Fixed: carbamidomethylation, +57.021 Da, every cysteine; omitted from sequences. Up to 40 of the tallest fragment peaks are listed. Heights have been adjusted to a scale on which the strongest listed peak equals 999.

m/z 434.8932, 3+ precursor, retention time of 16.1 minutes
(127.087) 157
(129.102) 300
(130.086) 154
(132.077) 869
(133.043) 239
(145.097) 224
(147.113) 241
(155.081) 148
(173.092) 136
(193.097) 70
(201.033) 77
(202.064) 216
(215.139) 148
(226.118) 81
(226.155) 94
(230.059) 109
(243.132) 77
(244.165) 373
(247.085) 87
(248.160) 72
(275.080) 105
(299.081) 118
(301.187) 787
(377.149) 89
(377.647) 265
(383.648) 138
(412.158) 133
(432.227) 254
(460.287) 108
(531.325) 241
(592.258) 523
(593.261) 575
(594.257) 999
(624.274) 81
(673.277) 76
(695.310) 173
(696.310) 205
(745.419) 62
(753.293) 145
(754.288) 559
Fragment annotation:
m/z 147.113: y1
m/z 460.287: y4
m/z 531.325: y5
m/z 745.419: y7
m/z 243.132: b2
m/z 673.277: b6
m/z 129.102: y1-H2O
m/z 130.086: y1-NH3
m/z 215.139: a2
Top hit: LENSNDVAANKK
How sure: 90%
Runners-up: none close
Calculated monoisotopic mass: 1301.6575 Da
Precursor mass error: +0.2 ppm
Explained intensity: 15%
Bond coverage: 6 of 11
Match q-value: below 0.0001
Protein match: FK506-binding protein (LOC113506553, A0A7E5WWH6)
Location: 126-137
Observed mass: 1301.658 Da
Residues the ladder does not order: L1-E2, N3-N5, A9-K11

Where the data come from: The sample is from Trichoplusia ni. Conditions of this sample: strain: High Five cells; material: purified recombinant human UBR4/KCMF1/CALM1 complex with copurified insect proteins; extract: HisTrap affinity and size-exclusion purification. Digestion was done with trypsin. Fragmentation was carried out by HCD, with Orbitrap Exploris 480 as the instrument.